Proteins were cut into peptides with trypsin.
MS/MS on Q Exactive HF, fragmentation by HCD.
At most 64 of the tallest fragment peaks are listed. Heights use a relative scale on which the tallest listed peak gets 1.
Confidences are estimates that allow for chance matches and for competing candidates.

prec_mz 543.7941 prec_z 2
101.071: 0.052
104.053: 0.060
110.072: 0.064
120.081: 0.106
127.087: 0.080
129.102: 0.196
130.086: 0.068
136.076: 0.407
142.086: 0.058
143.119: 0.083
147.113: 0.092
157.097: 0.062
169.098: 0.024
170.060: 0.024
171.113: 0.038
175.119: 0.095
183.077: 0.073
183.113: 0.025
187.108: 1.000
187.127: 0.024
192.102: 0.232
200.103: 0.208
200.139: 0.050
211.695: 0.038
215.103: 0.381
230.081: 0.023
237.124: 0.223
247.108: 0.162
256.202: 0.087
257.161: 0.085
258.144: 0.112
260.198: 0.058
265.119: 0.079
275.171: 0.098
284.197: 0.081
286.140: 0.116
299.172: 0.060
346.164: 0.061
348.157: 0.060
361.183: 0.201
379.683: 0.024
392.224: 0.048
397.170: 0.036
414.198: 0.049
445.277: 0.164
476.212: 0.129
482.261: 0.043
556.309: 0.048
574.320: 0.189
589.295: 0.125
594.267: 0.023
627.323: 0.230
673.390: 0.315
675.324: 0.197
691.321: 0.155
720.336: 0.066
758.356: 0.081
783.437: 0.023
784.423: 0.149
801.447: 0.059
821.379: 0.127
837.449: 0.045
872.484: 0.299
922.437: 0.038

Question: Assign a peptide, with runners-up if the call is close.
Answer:
* DVAQVEGIQK (99%)

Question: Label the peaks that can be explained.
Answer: 187.108 a_2; 215.103 b_2; 673.390 y_6; 872.484 y_8; 200.103 int. AQ; 129.102 y_1-H2O; 574.320 y_5; 445.277 y_4; 784.423 y_7-NH3; 286.140 b_3; 258.144 a_3; 275.171 y_2; 147.113 y_1; 257.161 y_2-H2O; 143.119 int. VA-CO; 130.086 y_1-NH3; 299.172 int. VAQ; 801.447 y_7; 101.071 imm(Q); 414.198 b_4; 556.309 y_5-H2O; 392.224 y_7-H2O^2+; 171.113 int. VA; 397.170 b_4-NH3; 783.437 y_7-H2O

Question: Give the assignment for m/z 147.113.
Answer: That peak, m/z 147.113, is y_1: the last residue (K), charge 1+.

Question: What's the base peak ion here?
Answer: The ion at m/z 187.108 is a_2, corresponding to the first 2 residues (DV), charge 1+, minus CO.

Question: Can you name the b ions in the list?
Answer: b2, b3 and b4.